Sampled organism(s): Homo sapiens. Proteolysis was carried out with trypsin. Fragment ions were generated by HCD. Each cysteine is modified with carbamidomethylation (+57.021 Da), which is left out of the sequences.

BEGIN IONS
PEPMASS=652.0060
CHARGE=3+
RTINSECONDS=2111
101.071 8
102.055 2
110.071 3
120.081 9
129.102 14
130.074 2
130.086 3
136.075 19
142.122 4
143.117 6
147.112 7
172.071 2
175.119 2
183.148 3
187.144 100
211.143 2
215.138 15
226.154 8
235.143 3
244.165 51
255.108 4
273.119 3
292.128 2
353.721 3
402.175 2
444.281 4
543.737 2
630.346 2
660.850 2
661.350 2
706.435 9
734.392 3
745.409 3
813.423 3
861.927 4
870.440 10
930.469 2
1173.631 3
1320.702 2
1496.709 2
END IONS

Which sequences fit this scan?
1. TINGTFFGGWKSVDSIPK 0.99

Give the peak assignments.
a2	187.144
y2	244.165
b2	215.138
y1-H2O	129.102
y16 2+	870.440
F immonium	120.081
y2-H2O	226.154
y1	147.112
internal NGT-H2O	255.108
y16-NH3 2+	861.927
y4	444.281
y1-NH3	130.086
internal NGT	273.119
internal IP-CO	183.148
y11	1173.631
y7	745.409
y13 2+	734.392
y15 2+	813.423
internal NG	172.071
y12 2+ iso1	661.350
internal IP	211.143
y12	1320.702
y12 2+	660.850

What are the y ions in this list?
y1, y2, y4, y7, y11, y12, y13, y15 and y16.

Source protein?
All-trans-retinol dehydrogenase [NAD(+)] ADH4 (ADH4, P08319), residues 319 to 336.